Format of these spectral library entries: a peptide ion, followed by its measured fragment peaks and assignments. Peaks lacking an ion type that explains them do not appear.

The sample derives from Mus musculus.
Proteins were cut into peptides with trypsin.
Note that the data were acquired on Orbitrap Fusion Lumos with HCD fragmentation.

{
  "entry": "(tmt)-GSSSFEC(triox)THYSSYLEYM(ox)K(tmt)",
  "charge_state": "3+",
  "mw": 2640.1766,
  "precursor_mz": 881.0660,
  "ms2": [[824.399,100,"b(6)"],[1201.630,41,"y(8)-CH4SO"],[622.377,39,"y(3)-CH4SO"],[751.419,39,"y(4)-CH4SO"],[376.276,35,"y(1)"],[695.357,35,"b(5)"],[864.501,34,"y(5)-CH4SO"],[548.288,32,"b(4)"],[796.404,30,"a(6)"],[1114.598,29,"y(7)-CH4SO"],[230.170,28,"tag ion"],[459.313,26,"y(2)-CH4SO"],[1364.694,25,"y(9)-CH4SO"],[667.362,24,"a(5)"],[461.256,20,"b(3)"],[1027.566,18,"y(6)-CH4SO"],[402.178,17,"internal-THY"],[815.418,15,"y(4)"],[686.375,14,"y(3)"],[374.224,13,"b(2)"],[1265.629,13,"y(8)"],[520.294,11,"a(4)"],[928.501,10,"y(5)"],[136.076,9,"imm(Y)"],[523.311,9,"y(2)"],[1178.597,8,"y(7)"],[287.192,8,"b(1)"],[1428.692,8,"y(9)"],[433.261,7,"a(3)"],[530.278,6,"b(4)-H2O"],[390.108,5,"internal-C(triox)TH"],[806.388,5,"b(6)-H2O"],[346.229,5,"a(2)"],[489.210,5,"internal-THYS"],[677.346,4,"b(5)-H2O"],[1091.568,4,"y(6)"],[607.253,3,"b(9)++"],[975.392,3,"b(7)"],[120.081,3,"imm(F)"],[384.167,3,"internal-THY-H2O"]]
}
Confidence: good